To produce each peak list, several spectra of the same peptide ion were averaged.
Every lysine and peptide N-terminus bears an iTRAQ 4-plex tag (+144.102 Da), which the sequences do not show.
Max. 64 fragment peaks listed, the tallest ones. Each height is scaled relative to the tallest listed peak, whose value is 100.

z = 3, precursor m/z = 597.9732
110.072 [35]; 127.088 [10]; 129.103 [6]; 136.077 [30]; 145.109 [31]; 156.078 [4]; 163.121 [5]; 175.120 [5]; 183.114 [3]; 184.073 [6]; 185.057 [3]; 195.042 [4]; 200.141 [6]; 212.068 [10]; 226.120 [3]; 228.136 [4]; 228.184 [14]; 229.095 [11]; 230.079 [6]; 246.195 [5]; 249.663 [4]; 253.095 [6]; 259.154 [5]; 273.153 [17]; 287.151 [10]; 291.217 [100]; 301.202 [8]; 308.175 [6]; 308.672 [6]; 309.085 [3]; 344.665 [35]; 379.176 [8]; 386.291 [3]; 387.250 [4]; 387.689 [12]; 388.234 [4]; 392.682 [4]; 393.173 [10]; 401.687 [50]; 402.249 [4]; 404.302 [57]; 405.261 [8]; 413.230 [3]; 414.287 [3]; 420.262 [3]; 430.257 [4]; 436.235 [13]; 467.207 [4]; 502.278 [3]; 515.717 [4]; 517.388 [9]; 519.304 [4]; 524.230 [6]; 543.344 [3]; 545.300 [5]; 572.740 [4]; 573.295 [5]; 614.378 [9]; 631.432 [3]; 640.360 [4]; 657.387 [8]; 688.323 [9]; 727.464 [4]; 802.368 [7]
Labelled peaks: 110.072 imm. H; 136.077 imm. Y; 145.109 whole tag; 200.141 internal NI-CO; 228.136 internal NI; 229.095 internal NN; 230.079 internal DN; 253.095 internal HD; 287.151 b3^2; 291.217 y1; 308.175 b1; 344.665 b4^2; 386.291 y2-H2O; 392.682 b5-H2O^2; 393.173 b5-NH3^2; 401.687 b5^2; 404.302 y2; 436.235 b2; 467.207 b6^2; 515.717 b7-NH3^2; 517.388 y3; 524.230 b7^2; 545.300 a3; 572.740 b8-NH3^2; 573.295 b3; 631.432 y4; 688.323 b4; 802.368 b5
Ranking:
#1 YQHDNMNNNILK: 0.99
Modifications: only the fixed ones
Elemental formula: C71[13C]6H122N22[15N]2O23S
Calculated mass: 1790.8977 Da
Explained intensity: 69%
Cleavages seen: 11 of 11
Order taken from the database: none

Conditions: The sample was sourced from Plasmodium falciparum. The fragments were produced by HCD.